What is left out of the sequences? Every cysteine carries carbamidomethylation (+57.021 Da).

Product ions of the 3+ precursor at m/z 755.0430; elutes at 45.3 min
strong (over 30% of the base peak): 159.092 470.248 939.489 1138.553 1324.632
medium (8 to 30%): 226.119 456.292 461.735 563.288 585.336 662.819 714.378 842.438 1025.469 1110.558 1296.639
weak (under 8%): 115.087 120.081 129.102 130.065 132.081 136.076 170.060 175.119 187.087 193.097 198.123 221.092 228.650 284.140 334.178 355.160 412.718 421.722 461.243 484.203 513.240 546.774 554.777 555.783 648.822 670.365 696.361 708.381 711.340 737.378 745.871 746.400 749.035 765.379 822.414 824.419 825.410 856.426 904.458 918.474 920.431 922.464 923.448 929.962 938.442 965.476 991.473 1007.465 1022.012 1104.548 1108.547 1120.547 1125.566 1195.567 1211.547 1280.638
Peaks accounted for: 120.081 = imm. F | 136.076 = imm. Y | 159.092 = imm. W | 175.119 = y1 | 193.097 = a2 | 198.123 = internal PQ-CO | 221.092 = b2 | 226.119 = internal PQ | 228.650 = y4++ | 284.140 = internal WP | 334.178 = b3 | 355.160 = internal PQE | 412.718 = y7-H2O++ | 421.722 = y7++ | 456.292 = y4 | 461.243 = y8-H2O++ | 461.735 = y8-NH3++ | 470.248 = y8++ | 484.203 = internal PQEE | 513.240 = b9++ | 554.777 = y9-NH3++ | 563.288 = y9++ | 585.336 = y5 | 662.819 = b11++ | 696.361 = y6-H2O | 708.381 = b6 | 711.340 = b12++ | 714.378 = y6 | 749.035 = precursor-H2O+++ | 824.419 = y7-H2O | 825.410 = y7-NH3 | 842.438 = y7 | 856.426 = y14++ | 920.431 = b8-H2O | 922.464 = y8-NH3 | 929.962 = y15++ | 938.442 = b8 | 939.489 = y8 | 965.476 = y16++ | 1007.465 = b9-H2O | 1022.012 = y17++ | 1025.469 = b9 | 1108.547 = y9-NH3 | 1110.558 = a10 | 1120.547 = b10-H2O | 1125.566 = y9 | 1138.553 = b10 | 1296.639 = a11 | 1324.632 = b11
Likeliest peptide: GYLAFRDDSIWPQEEPAIR (99%)
PTMs: none | Mass error: +0.1 ppm | Bond coverage: 14 of 18 | Precursor neutral mass: 2262.107 Da

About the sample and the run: Experimental condition: run type: standard. The data were collected using HCD fragmentation. Sample: chemically synthesised peptides.